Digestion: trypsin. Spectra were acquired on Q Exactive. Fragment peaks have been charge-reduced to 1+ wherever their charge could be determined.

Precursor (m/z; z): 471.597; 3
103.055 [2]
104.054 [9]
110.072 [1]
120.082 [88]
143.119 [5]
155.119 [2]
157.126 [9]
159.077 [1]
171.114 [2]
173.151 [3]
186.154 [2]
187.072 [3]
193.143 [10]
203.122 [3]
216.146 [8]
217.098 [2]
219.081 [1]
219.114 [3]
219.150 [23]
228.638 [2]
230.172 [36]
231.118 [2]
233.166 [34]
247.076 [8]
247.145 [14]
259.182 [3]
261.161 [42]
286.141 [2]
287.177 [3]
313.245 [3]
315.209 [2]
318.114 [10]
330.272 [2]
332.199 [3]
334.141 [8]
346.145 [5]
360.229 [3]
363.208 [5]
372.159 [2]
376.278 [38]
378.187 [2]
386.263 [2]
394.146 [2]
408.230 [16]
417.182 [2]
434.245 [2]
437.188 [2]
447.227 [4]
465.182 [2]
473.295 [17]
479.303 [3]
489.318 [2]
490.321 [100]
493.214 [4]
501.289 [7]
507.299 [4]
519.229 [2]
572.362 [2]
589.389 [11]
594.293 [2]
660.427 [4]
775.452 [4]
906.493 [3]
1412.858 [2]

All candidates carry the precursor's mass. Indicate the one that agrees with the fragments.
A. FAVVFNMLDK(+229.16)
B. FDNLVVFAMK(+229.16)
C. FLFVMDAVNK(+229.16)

C - FLFVMDAVNK(+229.16). Matched b and y fragment ions: 2 for A, 2 for B and 9 for C.

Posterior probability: 0.99
Fragment annotation: 104.054 is imm(M), 120.082 is imm(F), 143.119 is AV-CO internal, 159.077 is DA-CO internal, 171.114 is AV internal, 187.072 is DA internal, 203.122 is VM-CO internal, 219.081 is MD-CO internal, 219.150 is FV-CO internal, 230.172 is intact tag, 231.118 is VM internal, 233.166 is a2, 247.076 is MD internal, 247.145 is FV internal, 261.161 is b2, 286.141 is DAV internal, 318.114 is MDA internal, 346.145 is VMD internal, 360.229 is LFV internal, 376.278 is y1, 378.187 is FVM internal, 408.230 is b3, 417.182 is VMDA internal, 473.295 is y2-NH3, 479.303 is a4, 490.321 is y2, 493.214 is FVMD internal, 507.299 is b4, 572.362 is y3-NH3, 589.389 is y3, 660.427 is y4, 775.452 is y5, 906.493 is y6